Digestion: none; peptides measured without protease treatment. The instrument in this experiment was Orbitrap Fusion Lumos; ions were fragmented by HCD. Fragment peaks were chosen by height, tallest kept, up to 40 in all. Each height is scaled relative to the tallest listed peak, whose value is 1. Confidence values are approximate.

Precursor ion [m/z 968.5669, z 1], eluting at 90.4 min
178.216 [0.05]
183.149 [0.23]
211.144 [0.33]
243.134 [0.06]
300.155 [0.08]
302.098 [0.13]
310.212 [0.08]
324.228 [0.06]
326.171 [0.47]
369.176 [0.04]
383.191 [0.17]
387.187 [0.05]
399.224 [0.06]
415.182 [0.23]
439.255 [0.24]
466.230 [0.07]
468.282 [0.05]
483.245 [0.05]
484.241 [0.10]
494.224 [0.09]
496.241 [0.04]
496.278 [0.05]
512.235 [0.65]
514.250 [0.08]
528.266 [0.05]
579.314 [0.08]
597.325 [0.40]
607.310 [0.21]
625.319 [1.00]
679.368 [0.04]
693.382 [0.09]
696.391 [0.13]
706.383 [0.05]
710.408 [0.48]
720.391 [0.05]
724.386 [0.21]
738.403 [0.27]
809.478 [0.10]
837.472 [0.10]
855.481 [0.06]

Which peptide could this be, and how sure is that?
LPLDGELVL (prob. 0.99)

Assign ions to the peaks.
ion	m/z
y8	855.481
b2	211.144
b3	324.228
b4	439.255
b5	496.278
b6	625.319
b7	738.403
b8	837.472
b6-H2O	607.310
b7-H2O	720.391
a2	183.149
a5	468.282
a6	597.325
a7	710.408
a8	809.478
int(GEL)	300.155
int(DGE)	302.098
int(PLD)	326.171
int(PLDG)	383.191
int(GELV)	399.224
int(LDGE)	415.182
int(PLDGE)	512.235

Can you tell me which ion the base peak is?
The peak at m/z 625.319 comes from b6, that is, the first 6 residues (LPLDGE), charge 1+.